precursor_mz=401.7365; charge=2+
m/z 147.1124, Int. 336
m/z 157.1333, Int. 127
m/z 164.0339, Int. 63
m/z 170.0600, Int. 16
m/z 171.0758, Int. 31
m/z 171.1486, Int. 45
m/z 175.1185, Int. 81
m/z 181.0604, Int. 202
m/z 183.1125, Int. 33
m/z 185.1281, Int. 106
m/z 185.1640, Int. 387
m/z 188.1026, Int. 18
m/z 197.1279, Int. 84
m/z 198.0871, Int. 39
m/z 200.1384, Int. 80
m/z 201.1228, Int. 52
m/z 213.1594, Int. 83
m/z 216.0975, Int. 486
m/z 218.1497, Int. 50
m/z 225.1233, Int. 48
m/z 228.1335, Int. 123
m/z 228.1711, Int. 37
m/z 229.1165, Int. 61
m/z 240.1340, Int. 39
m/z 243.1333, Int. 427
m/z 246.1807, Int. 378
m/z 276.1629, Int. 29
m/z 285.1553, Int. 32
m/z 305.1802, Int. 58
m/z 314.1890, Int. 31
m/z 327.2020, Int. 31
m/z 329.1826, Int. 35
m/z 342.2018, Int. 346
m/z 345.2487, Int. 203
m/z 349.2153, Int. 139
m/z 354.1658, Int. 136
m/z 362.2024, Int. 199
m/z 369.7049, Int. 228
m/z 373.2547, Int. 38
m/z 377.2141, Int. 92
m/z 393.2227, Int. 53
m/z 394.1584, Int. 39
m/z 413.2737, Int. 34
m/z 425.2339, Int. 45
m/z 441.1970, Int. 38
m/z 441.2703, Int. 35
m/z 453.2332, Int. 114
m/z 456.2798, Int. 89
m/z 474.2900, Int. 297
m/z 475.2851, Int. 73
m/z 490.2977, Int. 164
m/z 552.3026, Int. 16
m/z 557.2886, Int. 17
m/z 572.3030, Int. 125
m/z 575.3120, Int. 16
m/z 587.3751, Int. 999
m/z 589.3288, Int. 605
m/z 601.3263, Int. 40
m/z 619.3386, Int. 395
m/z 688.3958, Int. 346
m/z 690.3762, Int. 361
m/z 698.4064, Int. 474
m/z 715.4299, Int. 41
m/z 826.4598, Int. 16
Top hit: SQLEVVK, probability 99%
Formula: C35H63N9O12
Theoretical neutral mass: 801.4596 Da
Share of listed intensity explained: 43%
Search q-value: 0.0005
Measured neutral mass: 801.458 Da
Stretches of unproven order: none
Ions assigned: y1 at 147.1124; a2 at 188.1026; b2-H2O at 198.0871; b2 at 216.0975; y2-H2O at 228.1711; y2 at 246.1807; b3 at 329.1826; internal-LEV at 342.2018; y3 at 345.2487; y6-H2O^2+ at 349.2153; prec-NH3^2+ at 393.2227; b4-NH3 at 441.1970; internal-LEVV at 441.2703; y4-H2O at 456.2798; y4 at 474.2900; b5 at 557.2886; y5 at 587.3751; y6-NH3 at 698.4064; y6 at 715.4299

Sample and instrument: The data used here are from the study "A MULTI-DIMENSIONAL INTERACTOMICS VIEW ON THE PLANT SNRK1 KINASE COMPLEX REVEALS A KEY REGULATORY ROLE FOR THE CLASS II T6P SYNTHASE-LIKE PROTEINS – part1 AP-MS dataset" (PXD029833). The sample was prepared from Arabidopsis thaliana. Protease used: trypsin.